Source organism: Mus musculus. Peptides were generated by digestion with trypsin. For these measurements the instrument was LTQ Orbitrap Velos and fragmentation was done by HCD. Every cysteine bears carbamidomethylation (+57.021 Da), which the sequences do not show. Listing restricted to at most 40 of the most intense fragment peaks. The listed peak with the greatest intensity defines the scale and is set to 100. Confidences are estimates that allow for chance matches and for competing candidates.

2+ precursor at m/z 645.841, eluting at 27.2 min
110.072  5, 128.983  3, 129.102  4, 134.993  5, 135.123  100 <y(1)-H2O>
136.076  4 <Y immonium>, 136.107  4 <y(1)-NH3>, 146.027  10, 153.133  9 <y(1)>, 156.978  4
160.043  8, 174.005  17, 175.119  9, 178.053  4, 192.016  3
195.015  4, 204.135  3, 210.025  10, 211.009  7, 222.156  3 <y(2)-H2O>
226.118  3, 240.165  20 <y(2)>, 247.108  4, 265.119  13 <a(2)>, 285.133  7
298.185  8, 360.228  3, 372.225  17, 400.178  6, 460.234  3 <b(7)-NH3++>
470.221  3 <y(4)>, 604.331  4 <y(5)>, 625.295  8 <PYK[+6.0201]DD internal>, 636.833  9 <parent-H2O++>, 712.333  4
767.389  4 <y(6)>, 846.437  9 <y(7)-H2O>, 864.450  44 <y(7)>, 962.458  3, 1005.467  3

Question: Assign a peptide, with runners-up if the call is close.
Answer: EYK[+6.0201]PYK[+6.0201]DDSK[+6.0201]
ID confidence: firm, 99%
Runners-up: -

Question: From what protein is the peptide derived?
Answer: Bcl-2-associated transcription factor 1 (Bclaf1, Q8K019), residues 730 to 739.

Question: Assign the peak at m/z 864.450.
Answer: The signal at m/z 864.450 corresponds to y(7), namely the last 7 residues (PYKDDSK), charge 1+.